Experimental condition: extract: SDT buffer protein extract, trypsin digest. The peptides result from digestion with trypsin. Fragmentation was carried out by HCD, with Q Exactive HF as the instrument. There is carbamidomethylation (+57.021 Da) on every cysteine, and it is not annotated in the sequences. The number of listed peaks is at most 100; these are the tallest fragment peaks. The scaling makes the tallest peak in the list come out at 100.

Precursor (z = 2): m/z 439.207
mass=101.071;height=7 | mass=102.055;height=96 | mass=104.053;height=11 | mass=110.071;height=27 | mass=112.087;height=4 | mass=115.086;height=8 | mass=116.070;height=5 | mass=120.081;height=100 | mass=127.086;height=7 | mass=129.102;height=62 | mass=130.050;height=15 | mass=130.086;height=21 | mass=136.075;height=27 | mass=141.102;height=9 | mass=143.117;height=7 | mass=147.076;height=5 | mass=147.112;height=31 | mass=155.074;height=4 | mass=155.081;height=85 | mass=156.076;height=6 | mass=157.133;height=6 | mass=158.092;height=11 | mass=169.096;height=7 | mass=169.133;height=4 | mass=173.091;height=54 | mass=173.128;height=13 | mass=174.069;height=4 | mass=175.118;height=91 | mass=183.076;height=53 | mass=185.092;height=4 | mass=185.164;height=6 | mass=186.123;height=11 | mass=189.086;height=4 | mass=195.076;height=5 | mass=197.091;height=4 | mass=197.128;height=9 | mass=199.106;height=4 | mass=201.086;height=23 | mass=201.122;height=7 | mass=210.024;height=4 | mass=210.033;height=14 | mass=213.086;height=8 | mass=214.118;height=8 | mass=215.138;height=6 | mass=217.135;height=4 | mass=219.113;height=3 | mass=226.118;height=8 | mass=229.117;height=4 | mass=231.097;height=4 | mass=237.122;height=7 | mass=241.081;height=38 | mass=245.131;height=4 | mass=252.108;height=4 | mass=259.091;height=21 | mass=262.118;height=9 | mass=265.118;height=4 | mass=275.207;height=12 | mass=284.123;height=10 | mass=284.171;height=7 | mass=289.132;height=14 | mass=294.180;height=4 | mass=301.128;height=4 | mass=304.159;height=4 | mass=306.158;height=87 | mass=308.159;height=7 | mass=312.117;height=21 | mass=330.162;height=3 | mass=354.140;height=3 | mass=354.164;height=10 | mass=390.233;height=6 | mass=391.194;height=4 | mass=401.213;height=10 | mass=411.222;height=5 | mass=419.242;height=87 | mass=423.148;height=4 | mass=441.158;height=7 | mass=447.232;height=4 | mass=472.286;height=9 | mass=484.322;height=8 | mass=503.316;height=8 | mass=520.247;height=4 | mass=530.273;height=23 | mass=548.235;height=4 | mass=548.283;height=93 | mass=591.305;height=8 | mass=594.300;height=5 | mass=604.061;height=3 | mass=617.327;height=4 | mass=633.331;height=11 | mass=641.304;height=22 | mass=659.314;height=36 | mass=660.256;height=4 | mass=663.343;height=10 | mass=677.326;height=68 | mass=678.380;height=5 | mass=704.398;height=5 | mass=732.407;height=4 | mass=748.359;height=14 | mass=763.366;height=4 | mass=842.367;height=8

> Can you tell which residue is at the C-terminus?
Arginine, R.

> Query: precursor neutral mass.
That works out to 876.399 Da: (m/z − 1.00728) × 2.

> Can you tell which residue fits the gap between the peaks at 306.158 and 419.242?
With a residue mass of 113.084, leucine or isoleucine (L/I) matches the gap of 113.084.

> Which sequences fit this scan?
EAEELMR - 0.99

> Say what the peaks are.
102.055 a1; 104.053 immonium M; 112.087 immonium R-NH3; 158.092 y1-NH3; 173.091 a2; 175.118 y1; 183.076 b2-H2O; 201.086 b2; 217.135 internal-LM-CO; 231.097 internal-EE-CO; 241.081 internal-EE-H2O; 245.131 internal-LM; 259.091 internal-EE; 289.132 y2-NH3; 306.158 y2; 312.117 b3-H2O; 330.162 y5-H2O^2; 419.242 y3; 441.158 b4-H2O; 530.273 y4-H2O; 548.283 y4; 659.314 y5-H2O; 677.326 y5; 748.359 y6

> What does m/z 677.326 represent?
At m/z 677.326 the ion is y5, which denotes the last 5 residues (EELMR), charge 1+.

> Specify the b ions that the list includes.
b2.